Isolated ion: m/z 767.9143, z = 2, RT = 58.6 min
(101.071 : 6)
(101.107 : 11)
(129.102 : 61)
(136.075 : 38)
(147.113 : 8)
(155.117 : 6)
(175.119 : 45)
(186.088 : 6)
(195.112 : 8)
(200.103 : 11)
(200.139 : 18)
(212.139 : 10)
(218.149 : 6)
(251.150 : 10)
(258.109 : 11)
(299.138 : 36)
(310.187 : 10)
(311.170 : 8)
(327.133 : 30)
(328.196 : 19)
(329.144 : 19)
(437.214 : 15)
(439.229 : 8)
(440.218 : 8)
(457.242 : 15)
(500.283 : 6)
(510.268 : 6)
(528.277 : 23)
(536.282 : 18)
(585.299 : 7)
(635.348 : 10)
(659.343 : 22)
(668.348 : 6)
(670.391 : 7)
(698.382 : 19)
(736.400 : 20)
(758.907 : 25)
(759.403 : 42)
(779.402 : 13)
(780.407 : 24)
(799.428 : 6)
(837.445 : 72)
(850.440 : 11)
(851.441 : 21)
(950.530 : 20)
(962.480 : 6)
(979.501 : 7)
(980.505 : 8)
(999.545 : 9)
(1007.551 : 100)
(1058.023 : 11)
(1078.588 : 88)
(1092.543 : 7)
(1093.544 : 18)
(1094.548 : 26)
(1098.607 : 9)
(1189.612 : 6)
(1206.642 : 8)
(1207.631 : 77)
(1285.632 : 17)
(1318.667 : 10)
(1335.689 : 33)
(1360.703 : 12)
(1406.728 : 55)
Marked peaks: 101.07 immonium Q; 101.11 a1; 175.12 y1; 200.10 int AQ; 200.14 b2; 258.11 int QE; 310.19 b3-H2O; 311.17 b3-NH3; 328.20 b3; 329.14 int AQE; 437.21 y3; 439.23 b4-H2O; 440.22 b4-NH3; 457.24 b4; 500.28 a5; 510.27 b5-H2O; 528.28 b5; 536.28 y4; 585.30 b6; 635.35 y5; 659.34 y12-H2O++; 668.35 y12++; 670.39 a7; 698.38 b7; 736.40 y6; 758.91 prec-H2O++; 759.40 prec-NH3++; 799.43 b8; 837.45 y7; 950.53 y8; 999.55 b10; 1007.55 y9; 1078.59 y10; 1098.61 b11; 1189.61 y11-H2O; 1207.63 y11; 1318.67 y12-NH3; 1335.69 y12; 1360.70 b13; 1406.73 y13
Sequence: KAQEAGITTVVFDR
Certainty: secure
PTMs: none; Theoretical neutral mass: 1533.8151 Da; Precursor mass error: -0.7 ppm; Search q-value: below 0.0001; Measured neutral mass: 1533.814 Da

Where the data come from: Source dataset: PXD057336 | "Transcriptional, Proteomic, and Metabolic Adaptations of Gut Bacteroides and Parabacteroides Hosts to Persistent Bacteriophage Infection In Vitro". Proteins were proteolysed with trypsin. Setup: Orbitrap Exploris 480, HCD.